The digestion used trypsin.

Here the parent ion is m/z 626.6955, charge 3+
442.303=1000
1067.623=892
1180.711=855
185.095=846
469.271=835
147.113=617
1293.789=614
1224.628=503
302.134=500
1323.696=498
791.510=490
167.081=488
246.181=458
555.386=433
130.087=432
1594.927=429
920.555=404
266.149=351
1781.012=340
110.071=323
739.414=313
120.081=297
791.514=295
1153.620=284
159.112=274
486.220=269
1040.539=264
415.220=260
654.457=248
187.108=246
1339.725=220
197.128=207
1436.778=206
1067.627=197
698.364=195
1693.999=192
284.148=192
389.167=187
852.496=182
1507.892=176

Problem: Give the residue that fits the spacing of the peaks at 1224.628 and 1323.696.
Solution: Measured gap 99.068 versus residue mass 99.068: a match to valine (V).

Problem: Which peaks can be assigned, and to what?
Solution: 147.113 [y(1)]; 246.181 [y(2)]; 442.303 [y(4)]; 555.386 [y(5)]; 654.457 [y(6)]; 791.514 [y(7)]; 920.555 [y(8)]; 1067.623 [y(9)]; 1180.711 [y(10)]; 1293.789 [y(11)]; 1507.892 [y(13)]; 1594.927 [y(14)]; 1693.999 [y(15)]; 1781.012 [y(16)]; 185.095 [b(2)]; 486.220 [b(5)]; 698.364 [b(7)]; 1224.628 [b(11)]; 1323.696 [b(12)]; 1436.778 [b(13)]; 130.087 [y(1)-NH3]; 167.081 [b(2)-H2O]; 266.149 [b(3)-H2O]; 159.112 [SV-CO internal]; 187.108 [SV internal]; 197.128 [PV internal]; 302.134 [VSD internal]; 389.167 [SVSD internal]; 415.220 [SDVL internal]; 110.071 [imm H]; 120.081 [imm F]

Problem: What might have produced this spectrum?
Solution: PSVSDVLLFEHVLPVVK (confidence 99%)

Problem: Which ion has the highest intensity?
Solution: m/z 442.303 corresponds to y(4), i.e. the last 4 residues (PVVK), charge 1+.

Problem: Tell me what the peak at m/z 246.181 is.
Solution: The peak at m/z 246.181 belongs to y(2), i.e. the last 2 residues (VK), charge 1+.